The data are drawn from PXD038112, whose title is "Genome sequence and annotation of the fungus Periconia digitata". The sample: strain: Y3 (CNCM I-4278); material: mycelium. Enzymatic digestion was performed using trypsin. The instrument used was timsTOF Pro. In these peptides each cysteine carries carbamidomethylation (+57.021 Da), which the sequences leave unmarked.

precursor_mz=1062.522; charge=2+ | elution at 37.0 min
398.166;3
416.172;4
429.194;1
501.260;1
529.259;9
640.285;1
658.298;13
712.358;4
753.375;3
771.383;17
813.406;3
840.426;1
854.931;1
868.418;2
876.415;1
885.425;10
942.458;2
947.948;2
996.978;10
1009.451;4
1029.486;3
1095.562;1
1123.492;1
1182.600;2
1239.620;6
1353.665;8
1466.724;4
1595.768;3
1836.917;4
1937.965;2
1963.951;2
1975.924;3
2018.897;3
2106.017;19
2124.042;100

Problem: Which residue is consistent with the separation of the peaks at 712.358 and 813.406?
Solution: That is a gap of 101.048, so it matches threonine (T) (residue mass 101.048).

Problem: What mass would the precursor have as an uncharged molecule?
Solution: A neutral mass of 2123.029 Da follows from (m/z − 1.00728) × 2.

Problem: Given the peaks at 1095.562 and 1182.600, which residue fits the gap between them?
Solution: The residue mass of serine (S) is 87.032, which matches the gap of 87.038.

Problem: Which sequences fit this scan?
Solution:
1) DATQIEINPLSETTDHQVL, probability 0.99

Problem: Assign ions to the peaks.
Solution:
398.17 → b4-H2O
416.17 → b4
501.26 → a5
529.26 → b5
640.29 → b6-H2O
658.30 → b6
712.36 → y6
753.38 → b7-H2O
771.38 → b7
813.41 → y7
854.93 → y15²⁺
868.42 → b8-NH3
885.43 → b8
942.46 → y8
996.98 → b18²⁺
1029.49 → y9
1095.56 → b10
1182.60 → b11
1239.62 → y11
1353.67 → y12
1466.72 → y13
1595.77 → y14
1836.92 → y16
1937.97 → y17
1975.92 → b18-NH3
2124.04 → parent

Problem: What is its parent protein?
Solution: Succinate--CoA ligase [ADP-forming] subunit beta, mitochondrial (PDIGIT_LOCUS13543, A0A9W4UTC5), residues 231 to 249.